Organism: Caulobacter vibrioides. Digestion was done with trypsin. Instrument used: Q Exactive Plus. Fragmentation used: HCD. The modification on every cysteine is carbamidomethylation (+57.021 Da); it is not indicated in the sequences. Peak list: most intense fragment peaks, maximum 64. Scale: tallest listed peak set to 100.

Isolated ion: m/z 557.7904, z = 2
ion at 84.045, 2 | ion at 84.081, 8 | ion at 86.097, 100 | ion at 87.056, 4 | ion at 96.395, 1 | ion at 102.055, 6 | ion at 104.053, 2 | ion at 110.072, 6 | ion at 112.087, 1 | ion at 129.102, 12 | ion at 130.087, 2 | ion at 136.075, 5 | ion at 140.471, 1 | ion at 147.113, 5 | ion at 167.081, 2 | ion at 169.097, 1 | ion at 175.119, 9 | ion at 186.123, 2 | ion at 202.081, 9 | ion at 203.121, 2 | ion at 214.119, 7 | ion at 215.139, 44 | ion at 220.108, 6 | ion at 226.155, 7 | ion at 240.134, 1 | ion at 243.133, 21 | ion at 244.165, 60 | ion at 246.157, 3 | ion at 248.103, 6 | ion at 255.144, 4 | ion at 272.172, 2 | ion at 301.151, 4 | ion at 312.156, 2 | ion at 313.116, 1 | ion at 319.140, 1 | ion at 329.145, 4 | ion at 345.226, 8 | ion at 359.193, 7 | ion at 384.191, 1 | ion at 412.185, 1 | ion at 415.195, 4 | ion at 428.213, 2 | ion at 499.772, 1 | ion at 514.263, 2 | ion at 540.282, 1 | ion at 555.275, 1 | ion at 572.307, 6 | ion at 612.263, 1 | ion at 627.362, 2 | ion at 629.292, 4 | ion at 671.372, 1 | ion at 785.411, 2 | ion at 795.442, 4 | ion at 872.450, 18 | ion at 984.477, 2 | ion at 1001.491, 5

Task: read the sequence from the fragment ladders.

Precursor record: m/z 557.7904 | charge 2+ | neutral mass 1113.566 Da.

We read the y series from the C-terminus, starting from water plus a proton (19.018):
y1 147.113: +128.095 = K
y2 244.165: +97.052 = P
y3 359.193: +115.028 = D
y5 572.307: +213.114 = perhaps G + R, or N + V (order unknown)
y6 671.372: +99.065 = V
y7 785.411: +114.039 = N
y8 872.450: +87.039 = S
y9 1001.491: +129.041 = E
From: last y ion; to: whole peptide (MH+); difference: 113.08 = L/I

From these steps alone: LESNV<213.114>DPK. L stands for leucine or isoleucine, which have the same mass.

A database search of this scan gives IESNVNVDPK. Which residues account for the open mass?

The gap of 213.114 is NV, calculated 213.111.
The peptide's calculated mass is 1113.567 Da.

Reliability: confident
Explained peaks: 84.045 is E-18 immonium | 84.081 is K-17 immonium | 86.097 is L/I immonium | 87.056 is N immonium | 102.055 is E immonium | 129.102 is y1-18 | 130.087 is y1-17 | 147.113 is y1 | 186.123 is internal NV-28 | 202.081 is internal SN | 214.119 is internal NV | 215.139 is a2 | 226.155 is y2-18 | 243.133 is b2 | 244.165 is y2 | 301.151 is internal SNV | 312.156 is b3-18 | 329.145 is internal NVD | 359.193 is y3 | 415.195 is internal SNVN | 428.213 is y8-17^2 | 555.275 is y5-17 | 572.307 is y5 | 671.372 is y6 | 785.411 is y7 | 872.450 is y8 | 1001.491 is y9